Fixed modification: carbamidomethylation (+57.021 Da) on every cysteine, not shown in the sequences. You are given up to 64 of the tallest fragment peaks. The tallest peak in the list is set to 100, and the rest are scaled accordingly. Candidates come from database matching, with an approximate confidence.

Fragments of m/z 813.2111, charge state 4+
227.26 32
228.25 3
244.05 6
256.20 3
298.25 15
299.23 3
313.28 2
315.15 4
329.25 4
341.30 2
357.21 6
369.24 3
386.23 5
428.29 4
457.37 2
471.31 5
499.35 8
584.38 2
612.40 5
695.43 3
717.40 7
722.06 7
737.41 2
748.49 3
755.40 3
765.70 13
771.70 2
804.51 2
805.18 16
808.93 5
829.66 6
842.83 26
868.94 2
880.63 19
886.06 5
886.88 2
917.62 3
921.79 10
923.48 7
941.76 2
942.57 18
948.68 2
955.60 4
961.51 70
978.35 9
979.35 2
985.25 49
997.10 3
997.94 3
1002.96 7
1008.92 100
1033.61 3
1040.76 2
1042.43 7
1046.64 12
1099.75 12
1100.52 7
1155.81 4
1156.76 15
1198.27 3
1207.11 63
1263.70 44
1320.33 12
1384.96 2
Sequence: ILAAGGEIITLDQLALKSPKGENTVFLQGPR [confident]
Modifications: none
Calculated monoisotopic mass: 3248.8133 Da
Precursor error: +0.6 ppm
Intensity explained: 77%
Backbone bonds with an ion: 18 of 30
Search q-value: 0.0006
Precursor neutral mass: 3248.815 Da
Residues the ladder does not order: G6-E7, T10-L11, D12-Q13, K17-S18, P19-N23, T24-V25, F26-L27, G29-R31
Matched peaks: y3 (329.25); y4 (457.37); y6 (717.40); y8 (917.62); y13^2+ (722.06); y15^2+ (829.66); y16^2+ (886.06); y17^2+ (921.79); y18^2+ (978.35); y20^2+ (1099.75); y22^2+ (1207.11); y22^3+ (805.18); y23^2+ (1263.70); y23^3+ (842.83); y24^3+ (880.63); y26^3+ (942.57); y27^3+ (961.51); y28^3+ (985.25); y29^3+ (1008.92); y30^3+ (1046.64); b2 (227.26); b3 (298.25); b4 (369.24); b7 (612.40); y14^2+ or y21-17^3+ (765.70)

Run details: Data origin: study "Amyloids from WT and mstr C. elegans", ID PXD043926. Origin (species): Caenorhabditis elegans. The study profiles the amyloid proteome of Caenorhabditis elegans, comparing wild-type (N2) worms with an mstr strain. Amyloids were enriched from young adult worms and analysed by bottom-up proteomics. Experimental condition: strain: N2; genotype: wild type; material: whole worms; time: young adult; extract: amyloid enrichment (water-recovered, NaCl-precipitated insoluble fraction). The digestion used trypsin. Spectra from Orbitrap Fusion Lumos, fragmentation method HCD. Fragment masses are of low resolution, good to about 0.5 m/z.